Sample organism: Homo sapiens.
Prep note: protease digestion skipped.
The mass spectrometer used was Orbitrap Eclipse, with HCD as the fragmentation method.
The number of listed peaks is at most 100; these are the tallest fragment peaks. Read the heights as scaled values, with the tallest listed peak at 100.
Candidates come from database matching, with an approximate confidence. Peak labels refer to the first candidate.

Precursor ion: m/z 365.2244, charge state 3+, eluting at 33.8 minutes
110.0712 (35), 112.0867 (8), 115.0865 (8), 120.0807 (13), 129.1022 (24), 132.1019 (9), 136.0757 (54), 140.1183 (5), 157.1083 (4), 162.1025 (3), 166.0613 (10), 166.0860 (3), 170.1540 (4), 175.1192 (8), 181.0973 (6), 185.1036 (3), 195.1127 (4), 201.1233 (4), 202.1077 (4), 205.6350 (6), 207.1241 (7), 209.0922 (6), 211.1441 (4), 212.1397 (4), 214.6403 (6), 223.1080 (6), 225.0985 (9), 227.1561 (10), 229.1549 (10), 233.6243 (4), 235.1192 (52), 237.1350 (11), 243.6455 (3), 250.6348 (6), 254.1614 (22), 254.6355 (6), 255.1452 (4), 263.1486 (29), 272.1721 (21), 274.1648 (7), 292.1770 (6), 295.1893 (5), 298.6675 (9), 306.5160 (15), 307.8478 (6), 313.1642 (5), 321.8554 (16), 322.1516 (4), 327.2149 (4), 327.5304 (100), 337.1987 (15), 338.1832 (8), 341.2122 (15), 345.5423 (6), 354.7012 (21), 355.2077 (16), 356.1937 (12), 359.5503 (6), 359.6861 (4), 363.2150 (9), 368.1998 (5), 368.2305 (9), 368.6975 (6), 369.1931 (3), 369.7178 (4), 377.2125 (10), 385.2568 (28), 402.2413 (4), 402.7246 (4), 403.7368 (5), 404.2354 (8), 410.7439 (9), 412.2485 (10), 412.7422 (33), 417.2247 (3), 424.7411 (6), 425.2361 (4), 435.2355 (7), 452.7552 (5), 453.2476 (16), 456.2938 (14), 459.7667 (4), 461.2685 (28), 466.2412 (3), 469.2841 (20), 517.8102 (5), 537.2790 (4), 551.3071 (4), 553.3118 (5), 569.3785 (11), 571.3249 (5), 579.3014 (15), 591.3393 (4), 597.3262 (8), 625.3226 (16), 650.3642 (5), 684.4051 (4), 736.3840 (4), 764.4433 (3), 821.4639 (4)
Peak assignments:
y1 +L: 132.1019
y3 +PR: 385.2568
y5 +AL: 569.3785
y6 +D: 684.4051
y8²⁺ +PR: 469.2841
b2 +RP: 254.1614
b3²⁺ +R: 205.6350
b4²⁺ +D: 263.1486
b5²⁺ +A: 298.6675
b6²⁺ +L: 355.2077
b7²⁺ +P: 403.7368
y3-NH3: 368.2305
b2-NH3: 237.1350
b4-NH3²⁺: 254.6355
b5-NH3: 579.3014
p-NH3³⁺: 359.5503
PRDAL internal: 553.3118
PRDALP internal: 650.3642
imm(R-NH3): 112.0867
Suggested sequence: RPRDALPRL
Posterior probability: 99%
PTMs: none; Elemental formula: C47H84N18O12; Monoisotopic mass: 1092.6516 Da; Mass error: -0.2 ppm; Share of listed intensity explained: 21%; Bond coverage: 8 of 8; Protein: Dynein axonemal assembly factor 5 (DNAAF5, Q86Y56); Organism: Homo sapiens; Stretches of unproven order: none